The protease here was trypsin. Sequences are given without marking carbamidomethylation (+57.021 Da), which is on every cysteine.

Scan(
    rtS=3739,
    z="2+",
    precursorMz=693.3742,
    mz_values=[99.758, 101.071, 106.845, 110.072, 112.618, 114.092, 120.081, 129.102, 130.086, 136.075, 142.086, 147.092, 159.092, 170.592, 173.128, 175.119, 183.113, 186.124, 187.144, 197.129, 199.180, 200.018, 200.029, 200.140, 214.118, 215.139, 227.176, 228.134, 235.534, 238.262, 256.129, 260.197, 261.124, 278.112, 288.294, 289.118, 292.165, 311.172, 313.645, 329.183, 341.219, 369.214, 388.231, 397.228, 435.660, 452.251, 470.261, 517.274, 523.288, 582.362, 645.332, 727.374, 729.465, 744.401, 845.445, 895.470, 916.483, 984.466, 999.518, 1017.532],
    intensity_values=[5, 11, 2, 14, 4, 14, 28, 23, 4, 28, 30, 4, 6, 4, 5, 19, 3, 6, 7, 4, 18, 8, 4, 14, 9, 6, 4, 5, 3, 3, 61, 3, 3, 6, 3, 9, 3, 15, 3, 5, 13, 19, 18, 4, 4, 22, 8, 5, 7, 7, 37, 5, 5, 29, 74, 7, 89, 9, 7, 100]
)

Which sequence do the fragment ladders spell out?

In neutral form, the 2+ precursor at m/z 693.3742 has a mass of 1384.734 Da.

Beginning at water plus a proton (19.018), read the y ions from the C-terminus:
y1 175.119: +156.101 = R
y 388.231: +213.112 = maybe G + R, or N + V; order not shown
y 517.274: +129.043 = E
y 645.332: +128.058 = Q
y 744.401: +99.069 = V
y 845.445: +101.044 = T
y 916.483: +71.038 = A
y 1017.532: +101.049 = T
Remainder from the last y ion to MH+: 368.21 = a gap, not read here

b series (read from the N-terminus; start 1.007, a proton):
b1 142.086: +141.079 = V with the terminal +42.01
b2 256.129: +114.043 = N
b3 369.214: +113.085 = L/I
b4 470.261: +101.047 = T

What the steps support is [Acetyl]-VNLTATVQE{213.112}R; they leave the rest open. I and L are not distinguished.

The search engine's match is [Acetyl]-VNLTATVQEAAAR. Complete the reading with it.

213.112 = AAA (calculated 213.111)
Total: 1384.731 Da calculated, 1384.734 Da from the precursor.

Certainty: 99%
Fragment ions: 175.119 y1; 388.231 y4; 517.274 y5; 645.332 y6; 744.401 y7; 845.445 y8; 916.483 y9; 1017.532 y10; 142.086 b1; 256.129 b2; 369.214 b3; 470.261 b4; 727.374 y7-NH3; 999.518 y10-H2O; 452.251 b4-H2O; 523.288 b5-H2O; 114.092 a1; 228.134 a2; 341.219 a3; 187.144 int(LT-CO); 197.129 int(LT-H2O); 214.118 int(AAA); 215.139 int(LT); 311.172 int(NLT-H2O); 329.183 int(NLT); 101.071 imm. Q